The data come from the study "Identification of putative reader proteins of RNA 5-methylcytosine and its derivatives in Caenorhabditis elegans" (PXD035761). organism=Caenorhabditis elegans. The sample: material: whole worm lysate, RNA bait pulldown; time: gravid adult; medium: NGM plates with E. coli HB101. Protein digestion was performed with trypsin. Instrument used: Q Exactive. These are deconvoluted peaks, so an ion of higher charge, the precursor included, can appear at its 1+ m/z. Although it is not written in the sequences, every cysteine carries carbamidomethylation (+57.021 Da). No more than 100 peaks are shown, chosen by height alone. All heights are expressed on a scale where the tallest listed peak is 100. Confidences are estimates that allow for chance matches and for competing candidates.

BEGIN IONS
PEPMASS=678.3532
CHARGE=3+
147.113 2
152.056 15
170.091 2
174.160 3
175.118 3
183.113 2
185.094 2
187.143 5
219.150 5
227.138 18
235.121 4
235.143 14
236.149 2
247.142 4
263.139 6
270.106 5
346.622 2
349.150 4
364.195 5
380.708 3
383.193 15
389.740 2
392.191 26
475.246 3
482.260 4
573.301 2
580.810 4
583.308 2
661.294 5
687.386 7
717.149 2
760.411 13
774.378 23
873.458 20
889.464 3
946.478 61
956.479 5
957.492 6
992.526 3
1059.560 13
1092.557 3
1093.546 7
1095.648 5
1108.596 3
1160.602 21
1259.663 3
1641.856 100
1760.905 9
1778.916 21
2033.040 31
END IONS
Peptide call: [+26.0157]-DIHPGDLVTIGECRPLSK (confidence 0.85)
Monoisotopic mass: 2032.0412 Da; Precursor error: -1.7 ppm; Matched intensity: 78%; Backbone bonds with an ion: 10 of 17; Source protein: Small ribosomal subunit protein uS17 (rps-11, Q20206); Residues: 116-133; Species: Caenorhabditis elegans; Precursor neutral mass: 2032.038 Da; Residues the ladder does not order: D1-I2, P4-D6, C13-S17
Annotation: y1 147.11; y6 760.41; y6²⁺ 380.71; y7 889.46; y8 946.48; y9 1059.56; y10 1160.60; y10²⁺ 580.81; y11 1259.66; y15 1641.86; y16 1778.92; b3 392.19; b6 661.29; b7 774.38; b8 873.46; y16-H2O 1760.91; b9-H2O 956.48; a2 227.14; a3 364.20; precursor 2033.04; PGD internal 270.11; PGDL internal 383.19; PGDLV internal 482.26; PGDLVT internal 583.31